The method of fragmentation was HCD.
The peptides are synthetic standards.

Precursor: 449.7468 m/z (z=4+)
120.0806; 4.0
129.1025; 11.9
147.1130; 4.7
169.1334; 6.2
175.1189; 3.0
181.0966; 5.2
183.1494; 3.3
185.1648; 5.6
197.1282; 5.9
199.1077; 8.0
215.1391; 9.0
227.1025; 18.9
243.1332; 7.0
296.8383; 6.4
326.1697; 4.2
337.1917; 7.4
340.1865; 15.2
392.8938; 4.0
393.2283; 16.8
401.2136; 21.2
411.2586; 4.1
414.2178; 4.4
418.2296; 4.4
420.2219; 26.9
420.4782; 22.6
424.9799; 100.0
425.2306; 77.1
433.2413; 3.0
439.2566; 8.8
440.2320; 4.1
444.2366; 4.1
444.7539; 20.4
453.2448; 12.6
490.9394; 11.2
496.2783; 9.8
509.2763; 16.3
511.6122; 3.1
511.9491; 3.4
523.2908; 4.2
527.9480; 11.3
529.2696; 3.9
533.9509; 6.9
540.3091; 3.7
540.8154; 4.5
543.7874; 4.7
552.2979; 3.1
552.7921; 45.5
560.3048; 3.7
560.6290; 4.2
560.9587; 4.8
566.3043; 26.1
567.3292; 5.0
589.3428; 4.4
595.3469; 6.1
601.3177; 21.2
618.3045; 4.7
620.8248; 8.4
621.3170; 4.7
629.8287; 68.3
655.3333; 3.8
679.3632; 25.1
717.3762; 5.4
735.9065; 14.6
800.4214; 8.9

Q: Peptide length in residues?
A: Residues: 17.

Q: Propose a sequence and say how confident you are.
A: VPELVGPSESKPRGTSR, near certain

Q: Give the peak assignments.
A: 175.1189 y1+ | 420.2219 y4+ | 337.1917 y6++ | 444.7539 y8++ | 296.8383 y8+++ | 509.2763 y9++ | 552.7921 y10++ | 601.3177 y11++ | 401.2136 y11+++ | 629.8287 y12++ | 679.3632 y13++ | 453.2448 y13+++ | 735.9065 y14++ | 490.9394 y14+++ | 800.4214 y15++ | 533.9509 y15+++ | 566.3043 y16+++ | 424.9799 y16++++ | 197.1282 b2+ | 326.1697 b3+ | 439.2566 b4+ | 595.3469 b6+ | 543.7874 y10-H2O++ | 620.8248 y12-H2O++ | 621.3170 y12-NH3++ | 169.1334 a2+ | 411.2586 a4+ | 199.1077 internal PE-CO | 215.1391 internal EL-CO | 227.1025 internal PE | 243.1332 internal EL | 340.1865 internal PEL | 496.2783 internal PELVG | 425.2306 y16++++ M+1